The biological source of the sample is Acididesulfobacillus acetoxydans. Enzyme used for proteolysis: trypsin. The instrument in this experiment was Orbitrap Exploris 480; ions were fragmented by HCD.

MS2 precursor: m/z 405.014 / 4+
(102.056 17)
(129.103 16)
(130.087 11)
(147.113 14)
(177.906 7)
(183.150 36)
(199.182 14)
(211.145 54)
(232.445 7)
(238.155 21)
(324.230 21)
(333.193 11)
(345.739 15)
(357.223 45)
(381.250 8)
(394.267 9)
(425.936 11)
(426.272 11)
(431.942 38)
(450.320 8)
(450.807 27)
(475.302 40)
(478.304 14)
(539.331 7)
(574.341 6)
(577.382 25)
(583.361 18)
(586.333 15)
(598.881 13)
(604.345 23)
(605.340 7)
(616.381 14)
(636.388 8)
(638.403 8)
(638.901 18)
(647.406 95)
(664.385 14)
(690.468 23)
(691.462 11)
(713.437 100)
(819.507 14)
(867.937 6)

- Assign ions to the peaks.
  147.113 = y1, 475.302 = y4, 238.155 = y4^2, 604.345 = y5, 598.881 = y10^2, 647.406 = y11^2, 431.942 = y11^3, 211.145 = b2, 324.230 = b3, 690.468 = b6, 345.739 = b6^2, 394.267 = b7^2, 450.807 = b8^2, 129.103 = y1-H2O, 130.087 = y1-NH3, 586.333 = y5-H2O, 638.403 = y11-H2O^2, 638.901 = y11-NH3^2, 183.150 = a2, 577.382 = internal PLRPL, 102.056 = imm. E

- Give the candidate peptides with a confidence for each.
  PLIPLRPLLEATRK - 0.99

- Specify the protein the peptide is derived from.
  Fructose-bisphosphate aldolase (DEACI_0070, A0A8S0XW20), residues 2 to 15; number of other genes with the same peptide: 1.

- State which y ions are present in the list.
  y1, y4, y5, y10 and y11.